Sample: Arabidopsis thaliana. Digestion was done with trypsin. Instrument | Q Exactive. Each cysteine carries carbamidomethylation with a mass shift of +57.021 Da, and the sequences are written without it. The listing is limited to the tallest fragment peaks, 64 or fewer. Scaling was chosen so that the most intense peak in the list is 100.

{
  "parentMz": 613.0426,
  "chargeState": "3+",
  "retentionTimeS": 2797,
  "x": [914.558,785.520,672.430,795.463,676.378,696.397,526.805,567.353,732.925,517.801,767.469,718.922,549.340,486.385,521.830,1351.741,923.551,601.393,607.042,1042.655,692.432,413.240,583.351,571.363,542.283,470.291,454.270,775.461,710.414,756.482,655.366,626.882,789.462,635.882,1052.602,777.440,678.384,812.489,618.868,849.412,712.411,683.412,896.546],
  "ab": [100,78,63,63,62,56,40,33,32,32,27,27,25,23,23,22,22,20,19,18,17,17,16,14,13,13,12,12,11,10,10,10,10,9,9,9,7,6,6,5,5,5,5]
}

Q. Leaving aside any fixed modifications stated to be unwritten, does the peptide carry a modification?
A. Yes. On the peptide: cyclisation to pyroglutamate on the N-terminus.

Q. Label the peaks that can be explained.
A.
601.393  y5
672.430  y6
785.520  y7
914.558  y8
1042.655  y9
521.830  y9^2
571.363  y10^2
635.882  y11^2
692.432  y12^2
756.482  y13^2
454.270  b4
567.353  b5
696.397  b6
795.463  b7
923.551  b8
1052.602  b9
526.805  b9^2
583.351  b10^2
618.868  b11^2
1351.741  b12
676.378  b12^2
732.925  b13^2
789.462  b14^2
896.546  y8-18
626.882  y11-18^2
683.412  y12-18^2
549.340  b5-18
678.384  b6-18
777.440  b7-18
517.801  b9-18^2
767.469  a7
607.042  precursor-18^3
413.240  internal IADI

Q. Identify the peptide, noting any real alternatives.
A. [-17.0265]-QLTKLEVKEIADILLK
Confidence in the match: 0.99

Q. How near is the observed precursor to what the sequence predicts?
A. Error +4.8 ppm vs. calculated m/z 613.0397.